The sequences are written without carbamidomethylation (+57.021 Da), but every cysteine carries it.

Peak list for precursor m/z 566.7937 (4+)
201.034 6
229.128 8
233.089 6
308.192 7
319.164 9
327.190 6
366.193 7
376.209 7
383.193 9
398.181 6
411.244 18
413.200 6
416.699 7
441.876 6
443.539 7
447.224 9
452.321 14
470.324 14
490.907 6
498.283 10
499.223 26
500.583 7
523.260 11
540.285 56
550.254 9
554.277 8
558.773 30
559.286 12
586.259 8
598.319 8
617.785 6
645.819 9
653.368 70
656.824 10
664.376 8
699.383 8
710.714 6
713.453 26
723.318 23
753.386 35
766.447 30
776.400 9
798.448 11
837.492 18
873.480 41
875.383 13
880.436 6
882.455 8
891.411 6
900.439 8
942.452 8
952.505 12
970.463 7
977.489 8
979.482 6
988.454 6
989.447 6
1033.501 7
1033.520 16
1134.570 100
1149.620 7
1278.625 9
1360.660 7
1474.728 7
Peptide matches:
1) HFVDSHHQKPVN(+0.98)AIIEHVR [0.95]
Mods: deamidation on N12; Calculated mass: 2263.1610 Da; Precursor error: -6.8 ppm; Explained intensity: 39%; Backbone bonds with an ion: 11 of 18; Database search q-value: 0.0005; Neutral mass: 2263.146 Da; Order not shown by the fragments: H1-D4, H7-Q8, P10-V11, H17-R19
Identified fragments:
mz,ion
327.190,y5++
366.193,b3-H2O
383.193,internal PVN(+0.98)A
411.244,y3
499.223,b4
523.260,y4-NH3
540.285,y4
550.254,b9-NH3++
558.773,b9++
586.259,b5
653.368,y5
656.824,b11++
723.318,b6
766.447,y6
837.492,y7
952.505,y8
988.454,b8

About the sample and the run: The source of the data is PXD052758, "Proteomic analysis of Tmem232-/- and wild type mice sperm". The sample was sourced from Mus musculus. Sample conditions: material: sperm from caudal epididymis; time: 8 weeks old; multiplexed genotypes: Tmem232 knockout and wild type. Proteolysis was carried out with trypsin. Acquisition was done on timsTOF Pro. Fragment m/z values are singly charged equivalents where a charge could be assigned, and as recorded otherwise.